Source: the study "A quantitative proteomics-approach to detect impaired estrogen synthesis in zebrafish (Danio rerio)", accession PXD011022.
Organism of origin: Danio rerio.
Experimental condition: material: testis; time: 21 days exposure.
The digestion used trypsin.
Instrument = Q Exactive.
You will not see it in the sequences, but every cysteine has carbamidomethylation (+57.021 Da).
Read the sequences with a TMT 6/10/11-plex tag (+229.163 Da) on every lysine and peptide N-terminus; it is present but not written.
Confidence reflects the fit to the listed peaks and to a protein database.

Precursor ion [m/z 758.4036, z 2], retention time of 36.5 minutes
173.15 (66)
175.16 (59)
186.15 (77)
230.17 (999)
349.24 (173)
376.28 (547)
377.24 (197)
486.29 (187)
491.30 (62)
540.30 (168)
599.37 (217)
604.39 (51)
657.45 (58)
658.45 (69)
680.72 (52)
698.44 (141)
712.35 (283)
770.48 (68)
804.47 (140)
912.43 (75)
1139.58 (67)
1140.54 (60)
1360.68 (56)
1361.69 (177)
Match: FYGDAELDK
Match confidence: confident, 99%
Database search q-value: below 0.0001
Peaks accounted for: 230.17 = tag ion, 349.24 = a1, 376.28 = y1, 377.24 = b1, 491.30 = y2, 540.30 = b2, 604.39 = y3, 712.35 = b4, 804.47 = y5, 912.43 = b6, 1139.58 = y8, 1140.54 = b8